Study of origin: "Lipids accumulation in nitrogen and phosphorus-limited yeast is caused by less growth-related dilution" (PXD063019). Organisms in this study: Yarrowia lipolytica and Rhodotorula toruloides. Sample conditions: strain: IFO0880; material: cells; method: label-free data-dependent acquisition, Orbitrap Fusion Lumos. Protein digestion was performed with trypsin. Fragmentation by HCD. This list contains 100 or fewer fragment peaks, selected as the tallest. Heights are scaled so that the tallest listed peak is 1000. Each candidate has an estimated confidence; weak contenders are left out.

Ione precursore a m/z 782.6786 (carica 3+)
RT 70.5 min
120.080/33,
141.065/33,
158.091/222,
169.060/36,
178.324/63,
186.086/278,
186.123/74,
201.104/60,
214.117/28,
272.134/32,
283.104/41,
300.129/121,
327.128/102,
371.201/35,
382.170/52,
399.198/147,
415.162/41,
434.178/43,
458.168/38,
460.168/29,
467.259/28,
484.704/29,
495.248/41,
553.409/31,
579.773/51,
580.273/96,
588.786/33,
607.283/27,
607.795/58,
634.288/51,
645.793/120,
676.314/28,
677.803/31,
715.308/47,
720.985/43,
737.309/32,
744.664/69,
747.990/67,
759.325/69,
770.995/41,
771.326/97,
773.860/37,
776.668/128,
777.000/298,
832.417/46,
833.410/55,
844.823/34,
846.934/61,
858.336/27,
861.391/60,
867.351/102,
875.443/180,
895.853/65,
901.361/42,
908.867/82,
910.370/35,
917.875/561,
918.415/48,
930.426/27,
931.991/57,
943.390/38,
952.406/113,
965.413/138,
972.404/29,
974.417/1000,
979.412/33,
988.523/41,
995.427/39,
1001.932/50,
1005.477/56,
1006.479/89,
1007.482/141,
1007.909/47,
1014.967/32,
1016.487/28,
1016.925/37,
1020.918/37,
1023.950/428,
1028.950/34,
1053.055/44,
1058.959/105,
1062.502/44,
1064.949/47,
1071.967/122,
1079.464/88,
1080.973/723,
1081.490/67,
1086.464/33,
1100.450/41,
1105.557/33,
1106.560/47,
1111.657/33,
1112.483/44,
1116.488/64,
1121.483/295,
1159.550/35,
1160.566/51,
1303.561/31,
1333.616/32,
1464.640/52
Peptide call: NANVITTDTWISMGQEEEAAK with a calcium ion in place of two protons (+37.947 Da); the site is not settled (0.40)
Precursor neutral mass: 2345.014 Da
Interpreted peaks:
* 158.09 = a(2)
* 169.06 = b(2)-17
* 186.09 = b(2)
* 186.12 = int NV-28
* 201.10 = y(4)-17^2
* 214.12 = int NV
* 272.13 = a(3)
* 283.10 = b(3)-17
* 300.13 = b(3)
* 371.20 = a(4)
* 382.17 = b(4)-17
* 399.20 = b(4)
* 676.31 = y(6)
* 720.99 = y(19)^3
* 744.66 = y(20)^3
* 776.67 = prec-18^3
* 777.00 = prec-17^3
* 861.39 = y(8)
* 867.35 = b(8)
* 908.87 = y(16)-18^2
* 917.88 = y(16)^2
* 965.41 = y(17)-18^2
* 974.42 = y(17)^2
* 1023.95 = y(18)^2
* 1071.97 = y(19)-18^2
* 1079.46 = y(10)
* 1080.97 = y(19)^2
* 1116.49 = y(20)^2